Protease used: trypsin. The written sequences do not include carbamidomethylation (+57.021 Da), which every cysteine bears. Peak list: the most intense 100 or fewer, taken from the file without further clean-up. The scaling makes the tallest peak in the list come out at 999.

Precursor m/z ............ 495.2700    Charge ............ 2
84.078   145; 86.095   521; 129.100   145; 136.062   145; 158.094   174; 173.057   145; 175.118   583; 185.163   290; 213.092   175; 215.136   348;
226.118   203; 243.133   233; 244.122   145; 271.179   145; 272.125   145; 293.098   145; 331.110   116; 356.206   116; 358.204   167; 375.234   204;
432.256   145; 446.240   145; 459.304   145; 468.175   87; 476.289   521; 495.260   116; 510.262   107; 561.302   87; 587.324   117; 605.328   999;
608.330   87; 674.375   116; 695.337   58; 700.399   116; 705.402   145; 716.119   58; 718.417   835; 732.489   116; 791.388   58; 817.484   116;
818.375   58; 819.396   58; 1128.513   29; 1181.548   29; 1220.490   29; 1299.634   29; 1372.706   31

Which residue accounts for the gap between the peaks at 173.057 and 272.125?
With a residue mass of 99.068, valine (V) matches the gap of 99.068.

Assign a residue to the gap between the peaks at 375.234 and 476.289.
The gap comes to 101.055. The residue that fits is threonine (T), residue mass 101.048.

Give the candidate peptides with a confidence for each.
GDVLETSIR, probability 99%

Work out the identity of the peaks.
175.118 [y1], 375.234 [y3], 476.289 [y4], 605.328 [y5], 718.417 [y6], 817.484 [y7], 173.057 [b2], 272.125 [b3], 158.094 [y1-NH3], 271.179 [y2-NH3], 358.204 [y3-NH3], 587.324 [y5-H2O], 700.399 [y6-H2O], 215.136 [int. LE-CO], 243.133 [int. LE], 86.095 [imm. L/I]

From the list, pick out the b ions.
b2 and b3.

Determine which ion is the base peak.
What appears at m/z 605.328 is y5, namely the last 5 residues (ETSIR), charge 1+.

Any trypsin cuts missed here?
No missed cleavages.

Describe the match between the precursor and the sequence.
The m/z calculates to 495.2667, so the error is +6.6 ppm.